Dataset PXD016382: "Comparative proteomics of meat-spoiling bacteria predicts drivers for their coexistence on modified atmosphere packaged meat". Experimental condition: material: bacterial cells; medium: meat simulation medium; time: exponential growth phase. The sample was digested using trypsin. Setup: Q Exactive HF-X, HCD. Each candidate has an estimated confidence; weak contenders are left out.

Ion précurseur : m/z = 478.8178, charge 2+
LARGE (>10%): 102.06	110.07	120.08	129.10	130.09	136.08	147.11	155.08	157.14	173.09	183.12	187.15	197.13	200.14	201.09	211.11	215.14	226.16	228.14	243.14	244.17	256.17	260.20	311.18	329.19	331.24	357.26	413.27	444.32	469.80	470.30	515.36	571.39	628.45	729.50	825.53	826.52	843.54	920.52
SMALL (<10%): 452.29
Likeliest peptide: INTLALAIK
Conf.: near certain
Mods: none
Formula: C44H81N11O12
Calculated mass: 955.6066 Da
Share of listed intensity explained: 58%
Bonds covered: 8 of 8
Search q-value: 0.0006
Protein match: FAD-dependent oxidoreductase (RAK27_10280, A0AAW9K4C9)
Location: 405-413
Species: Carnobacterium maltaromaticum
Measured neutral mass: 955.621 Da
Annotated peaks: 129.10 is y1-H2O | 130.09 is y1-NH3 | 147.11 is y1 | 187.15 is internal TL-CO | 197.13 is internal TL-H2O | 200.14 is a2 | 211.11 is b2-NH3 | 215.14 is internal TL | 228.14 is b2 | 256.17 is internal ALA | 260.20 is y2 | 311.18 is b3-H2O | 329.19 is b3 | 331.24 is y3 | 413.27 is y8-H2O 2+ | 444.32 is y4 | 515.36 is y5 | 628.45 is y6 | 729.50 is y7 | 825.53 is y8-H2O | 826.52 is y8-NH3 | 843.54 is y8